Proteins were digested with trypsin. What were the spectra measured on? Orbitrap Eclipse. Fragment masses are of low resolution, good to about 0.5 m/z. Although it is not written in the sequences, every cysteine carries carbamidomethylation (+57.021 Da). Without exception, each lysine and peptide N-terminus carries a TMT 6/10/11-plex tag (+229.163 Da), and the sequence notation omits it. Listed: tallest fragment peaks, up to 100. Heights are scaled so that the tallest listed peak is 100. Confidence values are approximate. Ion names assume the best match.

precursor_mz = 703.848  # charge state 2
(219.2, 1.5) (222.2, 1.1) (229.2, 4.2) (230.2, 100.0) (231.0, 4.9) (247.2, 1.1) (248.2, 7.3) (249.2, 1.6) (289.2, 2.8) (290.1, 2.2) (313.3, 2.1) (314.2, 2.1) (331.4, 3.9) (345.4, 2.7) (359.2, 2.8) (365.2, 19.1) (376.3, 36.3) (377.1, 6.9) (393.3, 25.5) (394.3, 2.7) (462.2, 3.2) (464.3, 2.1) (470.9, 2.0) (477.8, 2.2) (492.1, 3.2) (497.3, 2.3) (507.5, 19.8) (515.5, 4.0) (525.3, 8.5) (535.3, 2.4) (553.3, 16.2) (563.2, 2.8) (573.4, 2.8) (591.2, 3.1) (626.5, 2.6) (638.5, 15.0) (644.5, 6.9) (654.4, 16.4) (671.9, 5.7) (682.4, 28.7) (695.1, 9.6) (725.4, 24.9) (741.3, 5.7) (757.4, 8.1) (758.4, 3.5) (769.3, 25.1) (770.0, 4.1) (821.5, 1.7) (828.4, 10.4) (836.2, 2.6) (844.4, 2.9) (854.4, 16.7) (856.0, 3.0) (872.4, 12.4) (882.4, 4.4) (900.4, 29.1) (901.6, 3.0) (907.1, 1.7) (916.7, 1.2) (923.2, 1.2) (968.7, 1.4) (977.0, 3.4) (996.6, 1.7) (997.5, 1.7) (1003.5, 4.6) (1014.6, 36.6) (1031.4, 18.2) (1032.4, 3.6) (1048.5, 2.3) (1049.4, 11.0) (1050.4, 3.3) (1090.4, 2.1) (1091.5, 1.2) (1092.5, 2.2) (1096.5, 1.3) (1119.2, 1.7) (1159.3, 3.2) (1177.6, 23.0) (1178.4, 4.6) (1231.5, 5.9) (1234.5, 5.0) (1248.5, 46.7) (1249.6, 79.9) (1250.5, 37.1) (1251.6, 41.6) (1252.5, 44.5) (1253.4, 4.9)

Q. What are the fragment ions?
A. 376.3 (y1+) | 507.5 (y2+) | 638.5 (y3+) | 725.4 (y4+) | 854.4 (y5+) | 1014.6 (y6+) | 393.3 (b1+) | 553.3 (b2+) | 682.4 (b3+) | 769.3 (b4+) | 900.4 (b5+) | 1031.4 (b6+) | 359.2 (y1-NH3+) | 535.3 (b2-H2O+) | 882.4 (b5-H2O+) | 365.2 (a1+) | 525.3 (a2+) | 654.4 (a3+) | 741.3 (a4+) | 1003.5 (a6+) | 695.1 (prec-H2O++) | 377.1 (y1+ isotope) | 394.3 (b1+ isotope) | 901.6 (b5+ isotope) | 1032.4 (b6+ isotope)

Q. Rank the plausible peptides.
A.
1. YCESMMK: secure

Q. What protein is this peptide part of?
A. Angiogenin-3 (Ang3, P97802), residues 49 to 55; the same sequence is also encoded elsewhere (other genes: 3).